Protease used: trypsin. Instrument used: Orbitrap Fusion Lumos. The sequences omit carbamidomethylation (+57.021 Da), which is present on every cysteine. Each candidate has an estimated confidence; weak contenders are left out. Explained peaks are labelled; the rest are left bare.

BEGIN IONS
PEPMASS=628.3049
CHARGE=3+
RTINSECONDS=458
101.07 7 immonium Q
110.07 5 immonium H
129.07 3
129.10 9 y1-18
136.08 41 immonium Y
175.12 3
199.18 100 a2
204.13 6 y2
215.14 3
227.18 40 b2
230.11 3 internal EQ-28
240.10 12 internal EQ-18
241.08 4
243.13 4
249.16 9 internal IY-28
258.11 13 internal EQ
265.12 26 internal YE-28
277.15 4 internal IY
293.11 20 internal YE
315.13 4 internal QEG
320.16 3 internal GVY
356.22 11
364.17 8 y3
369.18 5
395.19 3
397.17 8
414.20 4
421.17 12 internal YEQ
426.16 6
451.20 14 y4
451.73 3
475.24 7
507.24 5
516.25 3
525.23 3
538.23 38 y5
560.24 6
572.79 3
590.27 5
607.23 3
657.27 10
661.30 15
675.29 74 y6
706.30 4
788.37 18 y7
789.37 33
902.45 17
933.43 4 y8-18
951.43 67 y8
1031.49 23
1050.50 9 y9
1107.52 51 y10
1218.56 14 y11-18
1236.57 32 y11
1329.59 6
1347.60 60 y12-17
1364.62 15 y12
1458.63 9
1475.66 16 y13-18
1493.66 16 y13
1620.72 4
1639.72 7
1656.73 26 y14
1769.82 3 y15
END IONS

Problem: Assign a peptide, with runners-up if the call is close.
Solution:
1. IIYEQEGVYIHSSCGK - near certain, 99%

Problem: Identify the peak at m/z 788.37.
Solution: The peak at m/z 788.37 comes from y7, that is, the last 7 residues (IHSSCGK), charge 1+.

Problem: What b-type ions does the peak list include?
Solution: b2.